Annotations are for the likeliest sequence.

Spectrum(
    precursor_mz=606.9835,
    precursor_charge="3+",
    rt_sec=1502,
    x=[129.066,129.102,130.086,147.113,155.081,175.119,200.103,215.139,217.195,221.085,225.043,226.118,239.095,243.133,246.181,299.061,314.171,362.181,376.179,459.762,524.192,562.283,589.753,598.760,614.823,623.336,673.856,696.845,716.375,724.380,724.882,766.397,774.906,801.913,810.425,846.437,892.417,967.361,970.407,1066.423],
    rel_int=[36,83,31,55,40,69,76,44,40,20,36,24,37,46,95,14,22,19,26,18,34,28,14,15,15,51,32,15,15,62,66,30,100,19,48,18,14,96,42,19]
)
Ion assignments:
175.12: y1 +R
459.76: y6²⁺
623.34: y9²⁺ +PTE
673.86: y10²⁺ +T
724.38: y11²⁺ +T
774.91: y12²⁺ +T
810.43: y13²⁺ +A
129.07: b2 +GA
200.10: b3 +A
614.82: y9-NH3²⁺
766.40: y12-NH3²⁺
801.91: y13-NH3²⁺
724.88: y11²⁺ 13C
Candidate peptides:
* GAAATTTPTEHRFFRR: 99%
Chemical formula: C79H123N27O23 | Theoretical neutral mass: 1817.9285 Da | Error: +0.1 ppm | Explained intensity: 40% | Backbone bonds with an ion: 8 of 15 | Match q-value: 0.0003 | Protein's organism: Mus musculus | Measured neutral mass: 1817.929 Da | Order taken from the database: G1-A2, P8-E10, H11-R15

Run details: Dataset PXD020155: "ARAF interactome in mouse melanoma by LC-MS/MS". The sample comes from Mus musculus. Peptides were produced with trypsin as the protease. MS2 spectra: HCD, acquired on Q Exactive HF-X.